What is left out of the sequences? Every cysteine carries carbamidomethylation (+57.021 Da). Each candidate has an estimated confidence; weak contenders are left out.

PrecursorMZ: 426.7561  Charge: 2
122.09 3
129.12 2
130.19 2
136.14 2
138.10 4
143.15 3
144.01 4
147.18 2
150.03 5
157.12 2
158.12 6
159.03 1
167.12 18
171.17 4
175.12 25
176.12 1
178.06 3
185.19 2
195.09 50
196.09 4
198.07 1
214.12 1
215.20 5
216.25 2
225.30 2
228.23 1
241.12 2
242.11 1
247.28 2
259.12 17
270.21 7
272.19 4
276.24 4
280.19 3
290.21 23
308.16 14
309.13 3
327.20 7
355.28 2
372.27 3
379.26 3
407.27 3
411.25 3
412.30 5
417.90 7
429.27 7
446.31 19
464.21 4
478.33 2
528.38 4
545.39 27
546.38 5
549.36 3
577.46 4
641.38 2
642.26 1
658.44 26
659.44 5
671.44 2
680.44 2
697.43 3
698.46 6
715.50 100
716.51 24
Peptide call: HGLVGLTR (confidence 99%)
Modifications: none
Chemical formula: C37H65N13O10
Calculated mass: 851.4977 Da
Share of listed intensity explained: 79%
Cleavages seen: 7 of 7
From protein: Short-chain dehydrogenase/reductase SDR (MSMEI_4257, I7FPS4)
Position in protein: 155-162
Measured neutral mass: 851.498 Da
Residues whose order the peaks leave open: none
Peak assignments:
mz,ion
175.12,y1+
276.24,y2+
446.31,y4+
545.39,y5+
658.44,y6+
715.50,y7+
195.09,b2+
308.16,b3+
407.27,b4+
464.21,b5+
577.46,b6+
157.12,y1-H2O+
158.12,y1-NH3+
259.12,y2-NH3+
372.27,y3-NH3+
429.27,y4-NH3+
528.38,y5-NH3+
697.43,y7-H2O+
698.46,y7-NH3+
290.21,b3-H2O+
167.12,a2+
280.19,a3+
379.26,a4+
549.36,a6+
546.38,y5+ isotope
659.44,y6+ isotope
716.51,y7+ isotope

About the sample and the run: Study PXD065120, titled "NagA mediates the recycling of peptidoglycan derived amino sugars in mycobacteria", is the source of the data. Organism: Mycolicibacterium smegmatis. Recorded for this sample: material: whole cells; medium: Middlebrook 7H9; time: mid-exponential phase (OD600 0.8); genotype: wild type. The digestion used trypsin. The spectra were recorded on Orbitrap Fusion. Low-resolution MS/MS; allow 0.5 m/z on fragment masses.